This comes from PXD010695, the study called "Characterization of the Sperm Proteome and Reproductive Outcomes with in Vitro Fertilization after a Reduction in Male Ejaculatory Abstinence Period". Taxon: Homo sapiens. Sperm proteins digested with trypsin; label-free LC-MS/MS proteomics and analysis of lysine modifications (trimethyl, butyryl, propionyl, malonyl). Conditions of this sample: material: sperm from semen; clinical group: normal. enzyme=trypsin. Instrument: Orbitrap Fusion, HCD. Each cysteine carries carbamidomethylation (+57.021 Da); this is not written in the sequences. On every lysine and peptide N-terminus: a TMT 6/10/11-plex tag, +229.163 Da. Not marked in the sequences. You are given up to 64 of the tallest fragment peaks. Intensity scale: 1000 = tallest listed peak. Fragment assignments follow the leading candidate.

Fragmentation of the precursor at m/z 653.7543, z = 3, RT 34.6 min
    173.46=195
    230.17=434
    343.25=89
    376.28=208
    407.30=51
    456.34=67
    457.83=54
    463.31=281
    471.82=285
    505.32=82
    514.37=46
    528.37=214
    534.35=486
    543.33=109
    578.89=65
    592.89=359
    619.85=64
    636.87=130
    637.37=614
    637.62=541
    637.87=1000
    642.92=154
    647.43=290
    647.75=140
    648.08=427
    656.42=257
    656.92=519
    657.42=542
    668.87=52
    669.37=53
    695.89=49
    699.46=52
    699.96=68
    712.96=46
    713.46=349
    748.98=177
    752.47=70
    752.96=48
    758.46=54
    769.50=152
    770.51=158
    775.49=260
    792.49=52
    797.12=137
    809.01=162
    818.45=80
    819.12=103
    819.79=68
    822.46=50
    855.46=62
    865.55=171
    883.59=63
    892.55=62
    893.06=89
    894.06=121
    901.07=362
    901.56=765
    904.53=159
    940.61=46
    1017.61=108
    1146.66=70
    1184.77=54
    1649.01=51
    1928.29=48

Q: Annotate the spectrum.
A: [(376.28, "y1"), (463.31, "y2"), (534.35, "y3"), (647.43, "y4"), (775.49, "y5"), (904.53, "y6"), (1017.61, "y7"), (1146.66, "y8"), (752.47, "y9^2"), (809.01, "y10^2"), (343.25, "b1"), (456.34, "b2"), (407.30, "b3^2"), (471.82, "b4^2"), (528.37, "b5^2"), (1184.77, "b6"), (592.89, "b6^2"), (656.92, "b7^2"), (713.46, "b8^2"), (748.98, "b9^2"), (792.49, "b10^2"), (758.46, "y5-17"), (647.75, "precursor-18^3"), (648.08, "precursor-17^3"), (230.17, "cleaved tag"), (657.42, "b7^2+i")]

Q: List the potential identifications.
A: LLKELEQLASK
Confidence in the match: high, 99%